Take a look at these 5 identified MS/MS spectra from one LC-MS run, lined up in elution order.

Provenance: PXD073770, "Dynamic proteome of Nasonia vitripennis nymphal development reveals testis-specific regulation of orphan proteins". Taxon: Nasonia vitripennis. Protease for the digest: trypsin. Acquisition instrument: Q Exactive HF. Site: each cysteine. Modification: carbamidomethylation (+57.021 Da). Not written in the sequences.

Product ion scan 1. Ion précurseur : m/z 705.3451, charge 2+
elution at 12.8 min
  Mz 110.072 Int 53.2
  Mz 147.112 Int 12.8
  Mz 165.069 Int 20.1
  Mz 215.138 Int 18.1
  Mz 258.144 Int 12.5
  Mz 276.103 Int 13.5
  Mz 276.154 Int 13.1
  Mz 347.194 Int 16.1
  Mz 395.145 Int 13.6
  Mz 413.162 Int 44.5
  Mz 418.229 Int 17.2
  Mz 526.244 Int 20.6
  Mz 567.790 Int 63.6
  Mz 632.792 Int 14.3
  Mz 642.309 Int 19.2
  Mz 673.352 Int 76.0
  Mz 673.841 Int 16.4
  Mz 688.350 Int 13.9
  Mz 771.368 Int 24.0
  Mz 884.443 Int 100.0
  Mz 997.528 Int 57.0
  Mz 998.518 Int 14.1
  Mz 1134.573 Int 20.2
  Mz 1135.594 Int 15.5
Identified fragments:
ion	m/z
y1	147.11
y2	276.15
y3	347.19
y4	418.23
y6	642.31
y7	771.37
y8	884.44
y9	997.53
y10	1134.57
y10²⁺	567.79
b2	276.10
b3	413.16
b4	526.24
y2-H2O	258.14
b3-H2O	395.15
immonium H	110.07
Best hit: M[Oxidation]QHILESHAAEK (99%)

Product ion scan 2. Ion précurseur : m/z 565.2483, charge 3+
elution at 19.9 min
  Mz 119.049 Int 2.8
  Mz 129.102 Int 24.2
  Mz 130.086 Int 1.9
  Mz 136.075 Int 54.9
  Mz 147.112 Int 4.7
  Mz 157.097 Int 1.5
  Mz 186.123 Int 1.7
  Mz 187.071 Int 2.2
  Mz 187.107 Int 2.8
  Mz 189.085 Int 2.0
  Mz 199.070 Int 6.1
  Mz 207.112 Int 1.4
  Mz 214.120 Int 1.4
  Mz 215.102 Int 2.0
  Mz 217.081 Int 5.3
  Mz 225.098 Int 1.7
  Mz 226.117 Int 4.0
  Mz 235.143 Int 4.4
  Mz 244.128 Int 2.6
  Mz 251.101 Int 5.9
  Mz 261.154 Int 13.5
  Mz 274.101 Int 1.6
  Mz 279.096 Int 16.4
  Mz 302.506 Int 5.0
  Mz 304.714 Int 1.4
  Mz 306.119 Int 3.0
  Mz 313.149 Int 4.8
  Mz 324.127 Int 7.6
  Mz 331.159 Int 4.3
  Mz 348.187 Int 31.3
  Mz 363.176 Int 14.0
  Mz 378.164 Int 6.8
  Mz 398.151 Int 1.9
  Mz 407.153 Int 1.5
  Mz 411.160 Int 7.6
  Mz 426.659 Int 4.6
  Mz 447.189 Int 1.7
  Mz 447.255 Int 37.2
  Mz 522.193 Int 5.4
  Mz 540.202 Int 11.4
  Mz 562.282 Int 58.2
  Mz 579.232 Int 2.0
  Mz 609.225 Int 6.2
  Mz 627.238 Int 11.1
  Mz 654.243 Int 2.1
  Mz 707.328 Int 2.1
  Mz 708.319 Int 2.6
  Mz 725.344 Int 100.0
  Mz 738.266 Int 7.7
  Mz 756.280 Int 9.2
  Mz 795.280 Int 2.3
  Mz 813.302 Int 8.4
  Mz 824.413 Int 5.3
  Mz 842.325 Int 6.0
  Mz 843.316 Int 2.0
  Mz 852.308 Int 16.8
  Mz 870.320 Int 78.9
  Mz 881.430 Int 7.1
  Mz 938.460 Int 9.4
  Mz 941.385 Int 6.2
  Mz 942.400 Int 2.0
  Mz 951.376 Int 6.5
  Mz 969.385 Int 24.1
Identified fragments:
ion	m/z
y1	147.11
y2	261.15
y3	348.19
y4	447.26
y5	562.28
y6	725.34
y6²⁺	363.18
y7	824.41
y8	881.43
y9	938.46
b2	187.07
b3	324.13
b4	411.16
b5	540.20
b6	627.24
b7	756.28
b8	813.30
b8²⁺	407.15
b9	870.32
b10	969.39
y1-H2O	129.10
y1-NH3	130.09
y2-NH3	244.13
y3-NH3	331.16
y6-H2O	707.33
y6-NH3	708.32
b3-H2O	306.12
b5-H2O	522.19
b6-H2O	609.23
b7-H2O	738.27
b8-H2O	795.28
b8-H2O²⁺	398.15
b9-H2O	852.31
b9-H2O²⁺	426.66
b10-H2O	951.38
a9	842.33
GV internal	157.10
VS internal	187.11
SE-CO internal	189.09
SE-H2O internal	199.07
GGV internal	214.12
DV internal	215.10
SE internal	217.08
HS internal	225.10
YD-CO internal	251.10
SEG internal	274.10
YD internal	279.10
VYD internal	378.16
immonium Y	136.08
Best hit: GEHSESEGGVYDVSNK (99%)

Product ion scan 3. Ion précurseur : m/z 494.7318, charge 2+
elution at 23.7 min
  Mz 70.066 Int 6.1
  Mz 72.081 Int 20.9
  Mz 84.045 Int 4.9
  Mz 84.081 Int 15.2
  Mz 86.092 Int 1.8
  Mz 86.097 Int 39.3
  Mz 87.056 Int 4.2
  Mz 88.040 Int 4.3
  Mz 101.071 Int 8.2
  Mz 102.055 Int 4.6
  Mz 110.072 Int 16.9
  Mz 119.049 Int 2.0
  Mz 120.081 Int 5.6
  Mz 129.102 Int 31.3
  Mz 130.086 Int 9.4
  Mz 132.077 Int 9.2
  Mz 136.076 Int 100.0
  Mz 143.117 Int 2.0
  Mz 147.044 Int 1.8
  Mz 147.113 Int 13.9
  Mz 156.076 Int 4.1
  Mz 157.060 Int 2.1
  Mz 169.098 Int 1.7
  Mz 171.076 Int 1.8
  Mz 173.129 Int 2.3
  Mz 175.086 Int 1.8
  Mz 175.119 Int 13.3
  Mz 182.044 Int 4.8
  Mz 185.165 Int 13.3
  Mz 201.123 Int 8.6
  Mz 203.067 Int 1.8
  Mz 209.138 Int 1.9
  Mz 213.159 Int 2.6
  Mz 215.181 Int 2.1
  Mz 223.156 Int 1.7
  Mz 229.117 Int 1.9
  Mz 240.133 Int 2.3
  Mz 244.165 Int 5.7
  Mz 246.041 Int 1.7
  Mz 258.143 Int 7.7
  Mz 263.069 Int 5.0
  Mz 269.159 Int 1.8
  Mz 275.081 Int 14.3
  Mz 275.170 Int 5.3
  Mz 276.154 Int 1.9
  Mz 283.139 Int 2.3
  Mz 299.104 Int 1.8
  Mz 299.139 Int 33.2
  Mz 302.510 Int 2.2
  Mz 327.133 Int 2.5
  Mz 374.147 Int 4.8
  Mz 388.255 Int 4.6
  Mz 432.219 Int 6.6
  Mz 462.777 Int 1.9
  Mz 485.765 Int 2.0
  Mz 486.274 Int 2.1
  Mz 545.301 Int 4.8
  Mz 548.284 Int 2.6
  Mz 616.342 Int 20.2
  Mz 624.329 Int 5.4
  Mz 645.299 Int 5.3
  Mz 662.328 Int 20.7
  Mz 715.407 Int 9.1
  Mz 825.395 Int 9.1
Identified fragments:
ion	m/z
y1	147.11
y2	275.17
y3	388.26
y4	548.28
y5	662.33
y6	825.40
b2	327.13
y1-H2O	129.10
y1-NH3	130.09
y2-NH3	258.14
y5-NH3	645.30
a2	299.14
NC internal	275.08
immonium Q-NH3	84.05
immonium K-NH3	84.08
immonium L/I	86.10
immonium N	87.06
immonium Q	101.07
immonium Y	136.08
Best hit: YYNCLQK (99%)

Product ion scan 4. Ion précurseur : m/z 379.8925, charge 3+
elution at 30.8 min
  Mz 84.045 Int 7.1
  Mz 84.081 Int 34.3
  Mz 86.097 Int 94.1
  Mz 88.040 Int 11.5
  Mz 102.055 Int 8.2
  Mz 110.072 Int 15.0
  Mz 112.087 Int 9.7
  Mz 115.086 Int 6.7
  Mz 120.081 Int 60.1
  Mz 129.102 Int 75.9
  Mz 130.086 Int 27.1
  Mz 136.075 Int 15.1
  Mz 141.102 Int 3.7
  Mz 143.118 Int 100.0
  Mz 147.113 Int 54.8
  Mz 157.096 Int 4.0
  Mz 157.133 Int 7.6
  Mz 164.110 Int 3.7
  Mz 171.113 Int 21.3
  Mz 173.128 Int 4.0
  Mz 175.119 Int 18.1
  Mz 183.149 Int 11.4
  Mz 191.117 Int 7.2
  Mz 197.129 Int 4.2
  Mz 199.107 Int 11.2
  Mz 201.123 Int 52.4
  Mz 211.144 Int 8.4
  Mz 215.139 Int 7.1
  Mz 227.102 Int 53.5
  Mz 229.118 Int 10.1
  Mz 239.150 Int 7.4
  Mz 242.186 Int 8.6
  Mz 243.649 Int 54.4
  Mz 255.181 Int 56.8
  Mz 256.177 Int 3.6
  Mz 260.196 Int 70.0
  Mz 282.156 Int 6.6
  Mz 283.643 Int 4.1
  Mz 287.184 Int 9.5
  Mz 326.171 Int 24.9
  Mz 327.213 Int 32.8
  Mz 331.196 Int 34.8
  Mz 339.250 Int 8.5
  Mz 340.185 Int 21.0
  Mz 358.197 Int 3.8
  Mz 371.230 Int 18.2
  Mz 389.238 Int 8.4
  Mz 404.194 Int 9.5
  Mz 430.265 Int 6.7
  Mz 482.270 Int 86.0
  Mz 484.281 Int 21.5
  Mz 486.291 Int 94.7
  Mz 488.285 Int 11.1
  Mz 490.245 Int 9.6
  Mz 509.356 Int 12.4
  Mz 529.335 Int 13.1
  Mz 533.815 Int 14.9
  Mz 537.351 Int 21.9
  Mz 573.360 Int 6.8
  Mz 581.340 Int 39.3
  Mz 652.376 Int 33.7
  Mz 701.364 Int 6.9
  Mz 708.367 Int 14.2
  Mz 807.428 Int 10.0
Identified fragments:
ion	m/z
y1	147.11
y2	260.20
y3	389.24
y4	486.29
y4²⁺	243.65
y8²⁺	484.28
y9²⁺	533.82
b2	171.11
b3	327.21
b3²⁺	164.11
b5	537.35
b6	652.38
y1-H2O	129.10
y1-NH3	130.09
y2-H2O	242.19
y3-H2O	371.23
a2	143.12
a5	509.36
PL-CO internal	183.15
PE-CO internal	199.11
LD-CO internal	201.12
PL internal	211.14
PE internal	227.10
LD internal	229.12
VR internal	256.18
PLD internal	326.17
PEI internal	340.19
RPLD internal	482.27
immonium E-H2O	84.05
immonium K-NH3	84.08
immonium L/I	86.10
immonium D	88.04
immonium E	102.06
immonium R-NH3	112.09
Best hit: AVRPLDPEIK (99%)

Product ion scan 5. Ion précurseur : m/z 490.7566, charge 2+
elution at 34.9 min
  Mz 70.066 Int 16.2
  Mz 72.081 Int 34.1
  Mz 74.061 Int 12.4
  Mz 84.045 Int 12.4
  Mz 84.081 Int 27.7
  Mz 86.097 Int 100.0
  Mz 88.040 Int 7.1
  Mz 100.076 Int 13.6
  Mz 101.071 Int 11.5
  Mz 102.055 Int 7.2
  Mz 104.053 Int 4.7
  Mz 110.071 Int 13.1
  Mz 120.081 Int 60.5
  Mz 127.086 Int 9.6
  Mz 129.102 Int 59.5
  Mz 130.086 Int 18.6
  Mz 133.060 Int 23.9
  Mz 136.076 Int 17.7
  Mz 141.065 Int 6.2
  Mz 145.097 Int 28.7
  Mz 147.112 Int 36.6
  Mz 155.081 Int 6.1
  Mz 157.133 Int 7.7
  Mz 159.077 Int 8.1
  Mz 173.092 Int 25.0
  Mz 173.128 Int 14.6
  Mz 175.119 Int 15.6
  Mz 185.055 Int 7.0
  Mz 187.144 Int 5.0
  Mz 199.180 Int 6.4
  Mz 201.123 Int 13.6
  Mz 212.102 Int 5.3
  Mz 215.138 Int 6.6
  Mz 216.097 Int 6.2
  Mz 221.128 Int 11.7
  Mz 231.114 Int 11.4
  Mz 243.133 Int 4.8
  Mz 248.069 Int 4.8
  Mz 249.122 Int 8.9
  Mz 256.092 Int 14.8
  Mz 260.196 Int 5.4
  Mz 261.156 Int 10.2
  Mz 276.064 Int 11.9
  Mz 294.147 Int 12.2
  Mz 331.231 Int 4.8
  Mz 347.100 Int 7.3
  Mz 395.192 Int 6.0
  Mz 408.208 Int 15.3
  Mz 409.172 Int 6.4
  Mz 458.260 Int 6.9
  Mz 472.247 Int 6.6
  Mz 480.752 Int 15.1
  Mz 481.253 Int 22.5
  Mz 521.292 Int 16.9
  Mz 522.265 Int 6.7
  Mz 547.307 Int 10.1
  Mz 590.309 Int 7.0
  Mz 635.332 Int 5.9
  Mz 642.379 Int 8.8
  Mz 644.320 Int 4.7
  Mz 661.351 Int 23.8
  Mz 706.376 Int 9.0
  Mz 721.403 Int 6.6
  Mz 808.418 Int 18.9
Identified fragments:
ion	m/z
y1	147.11
y2	260.20
y3	331.23
y5	547.31
y6	661.35
y7	808.42
b2	173.09
y1-H2O	129.10
y1-NH3	130.09
y6-NH3	644.32
b2-H2O	155.08
a2	145.10
immonium T	74.06
immonium K-NH3	84.08
immonium L/I	86.10
immonium D	88.04
immonium F	120.08
Best hit: ATFNTDAIK (99%)